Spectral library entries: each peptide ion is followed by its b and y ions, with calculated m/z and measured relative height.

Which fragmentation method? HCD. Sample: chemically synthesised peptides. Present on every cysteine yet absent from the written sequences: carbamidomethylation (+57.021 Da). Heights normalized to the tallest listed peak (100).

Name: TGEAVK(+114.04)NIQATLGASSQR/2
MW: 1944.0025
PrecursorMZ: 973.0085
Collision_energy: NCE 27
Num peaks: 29
175.119 7 y1+
288.119 12 b3+
303.178 5 y2+
359.156 31 b4+
390.210 10 y3+
458.225 19 b5+
477.242 29 y4+
548.279 12 y5+
605.300 53 y6+
700.362 30 b6+
718.384 19 y7+
744.400 28 y13++
793.934 15 y14++
814.405 17 b7+
819.432 47 y8+
829.453 17 y15++
890.469 65 y9+
893.974 5 y16++
927.489 30 b8+
1018.528 100 y10+
1055.548 11 b9+
1126.585 12 b10+
1131.612 38 y11+
1227.633 13 b11+
1245.655 91 y12+
1340.717 10 b12+
1468.775 8 b14+
1487.792 41 y13+
1586.861 6 y14+

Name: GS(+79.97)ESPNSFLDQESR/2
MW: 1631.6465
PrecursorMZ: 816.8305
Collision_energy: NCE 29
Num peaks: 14
175.119 5 y1+
262.151 12 y2+
391.194 8 y3+
519.252 19 y4+
596.783 100 y10++
634.279 36 y5+
640.299 24 y11++
747.363 46 y6+
788.320 11 y13++
894.432 28 y7+
981.464 28 y8+
1095.506 12 y9+
1192.559 74 y10+
1279.591 12 y11+

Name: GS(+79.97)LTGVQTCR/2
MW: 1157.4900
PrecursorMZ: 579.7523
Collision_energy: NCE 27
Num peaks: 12
175.119 6 y1+
225.027 2 b2+
335.150 10 y2+
411.200 8 y7++
436.197 31 y3+
439.159 2 b4+
467.742 3 y8++
564.256 86 y4+
663.324 22 y5+
720.346 100 y6+
821.393 87 y7+
934.477 3 y8+

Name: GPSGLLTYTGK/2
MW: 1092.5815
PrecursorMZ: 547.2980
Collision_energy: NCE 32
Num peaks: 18
147.113 8 y1+
155.081 55 b2+
204.134 24 y2+
242.114 27 b3+
299.135 9 b4+
305.182 41 y3+
412.219 14 b5+
468.245 31 y4+
470.261 1 y9++
518.787 25 y10++
525.303 4 b6+
569.293 60 y5+
626.351 1 b7+
682.377 86 y6+
789.414 1 b8+
795.461 22 y7+
852.483 57 y8+
939.515 100 y9+

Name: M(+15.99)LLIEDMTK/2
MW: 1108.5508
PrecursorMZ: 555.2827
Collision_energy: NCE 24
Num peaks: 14
147.113 8 y1+
248.160 4 y2+
261.127 48 b2+
374.211 52 b3+
379.201 5 y3+
425.223 3 y7++
487.295 7 b4+
494.228 7 y4+
616.337 2 b5+
623.271 40 y5+
731.364 2 b6+
736.355 85 y6+
849.439 100 y7+
962.523 12 y8+

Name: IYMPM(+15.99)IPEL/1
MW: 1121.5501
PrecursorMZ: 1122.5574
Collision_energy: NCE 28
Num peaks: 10
277.155 11 b2+
408.195 3 b3+
505.248 3 b4+
618.317 2 y5+
652.283 36 b5+
715.370 100 y6+
765.367 56 b6+
846.410 19 y7+
862.420 2 b7+
991.463 3 b8+

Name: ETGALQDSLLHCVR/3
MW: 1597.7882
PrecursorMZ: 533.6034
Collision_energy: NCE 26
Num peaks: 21
175.119 2 y1+
231.098 6 b2+
274.187 1 y2+
286.142 2 y4++
288.119 1 b3+
342.684 2 y5++
359.156 1 b4+
399.226 1 y6++
434.218 5 y3+
442.742 9 y7++
500.256 45 y8++
564.285 87 y9++
571.277 13 y4+
620.827 100 y10++
656.346 10 y11++
684.361 7 y5+
684.856 60 y12++
735.380 6 y13++
797.445 2 y6+
884.477 3 y7+
999.504 5 y8+

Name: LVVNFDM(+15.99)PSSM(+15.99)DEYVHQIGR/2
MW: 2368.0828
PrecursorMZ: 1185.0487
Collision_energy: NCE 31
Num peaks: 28
175.119 13 y1+
213.160 55 b2+
232.140 62 y2+
312.228 15 b3+
345.224 45 y3+
426.271 18 b4+
473.283 59 y4+
573.340 10 b5+
610.342 100 y5+
675.809 2 y11++
688.366 17 b6+
709.410 30 y6+
767.851 24 y13++
835.402 10 b7+
841.369 11 y14++
872.474 23 y7+
898.883 3 y15++
972.417 7 y16++
1001.516 37 y8+
1029.438 7 y17++
1078.972 7 y18++
1116.543 18 y9+
1263.579 5 y10+
1350.611 11 y11+
1437.643 6 y12+
1534.695 59 y13+
1681.731 5 y14+
1796.758 5 y15+

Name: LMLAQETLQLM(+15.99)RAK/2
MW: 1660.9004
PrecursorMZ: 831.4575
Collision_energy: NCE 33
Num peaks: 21
147.113 21 y1+
245.132 100 b2+
358.216 40 b3+
374.251 10 y3+
429.253 10 b4+
521.286 10 y4+
557.312 6 b5+
617.335 15 y10++
634.370 15 y5+
652.853 28 y11++
686.354 6 b6+
709.395 32 y12++
722.886 7 b12++
762.429 21 y6+
774.915 7 y13++
875.513 19 y7+
976.561 28 y8+
1105.603 27 y9+
1233.662 31 y10+
1304.699 30 y11+
1417.783 7 y12+

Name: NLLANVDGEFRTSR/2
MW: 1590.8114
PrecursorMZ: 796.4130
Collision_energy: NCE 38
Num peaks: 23
175.119 25 y1+
228.134 78 b2+
262.151 7 y2+
341.218 48 b3+
363.199 12 y3+
412.255 8 b4+
426.720 100 y7++
484.233 1 y8++
526.298 2 b5+
533.767 2 y9++
590.789 4 y10++
625.367 4 b6+
626.307 6 y11++
666.368 8 y5+
682.849 12 y12++
739.392 5 y13++
740.394 2 b7+
852.432 31 y7+
967.459 6 y8+
1066.528 3 y9+
1180.571 3 y10+
1251.608 6 y11+
1364.692 2 y12+

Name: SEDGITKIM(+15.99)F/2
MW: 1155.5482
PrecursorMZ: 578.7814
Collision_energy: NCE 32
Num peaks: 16
166.086 19 y1+
217.082 100 b2+
313.122 29 y2+
332.109 25 b3+
389.130 25 b4+
426.206 19 y3+
502.214 4 b5+
554.301 27 y4+
603.262 4 b6+
655.348 99 y5+
731.357 3 b7+
768.432 12 y6+
825.454 35 y7+
844.441 10 b8+
940.481 55 y8+
991.477 4 b9+

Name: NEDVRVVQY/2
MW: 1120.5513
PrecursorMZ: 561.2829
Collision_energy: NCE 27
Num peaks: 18
182.081 69 y1+
244.093 62 b2+
307.648 4 b5++
310.140 36 y2+
357.182 15 b6++
359.120 24 b3+
406.717 13 b7++
409.208 4 y3+
458.188 3 b4+
470.746 18 b8++
614.289 17 b5+
664.378 27 y5+
713.358 30 b6+
763.446 30 y6+
812.426 99 b7+
878.473 100 y7+
940.485 45 b8+
1007.516 7 y8+

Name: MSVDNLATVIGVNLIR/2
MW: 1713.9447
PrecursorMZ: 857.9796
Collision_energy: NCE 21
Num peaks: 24
175.119 12 y1+
219.080 3 b2+
288.203 6 y2+
433.175 6 b4+
515.330 41 y4+
547.218 5 b5+
614.398 12 y5+
660.302 27 b6+
671.420 100 y6+
731.339 16 b7+
784.504 92 y7+
832.387 8 b8+
883.572 37 y8+
931.455 18 b9+
984.620 73 y9+
1044.539 24 b10+
1055.657 97 y10+
1101.561 5 b11+
1168.741 11 y11+
1200.629 12 b12+
1282.784 10 y12+
1314.672 4 b13+
1397.811 12 y13+
1427.756 6 b14+

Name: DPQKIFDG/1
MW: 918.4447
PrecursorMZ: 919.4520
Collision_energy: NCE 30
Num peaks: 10
213.087 6 b2+
338.135 3 y3+
341.146 34 b3+
469.241 63 b4+
579.314 34 y5+
582.325 100 b5+
707.372 6 y6+
729.393 39 b6+
804.425 48 y7+
844.420 16 b7+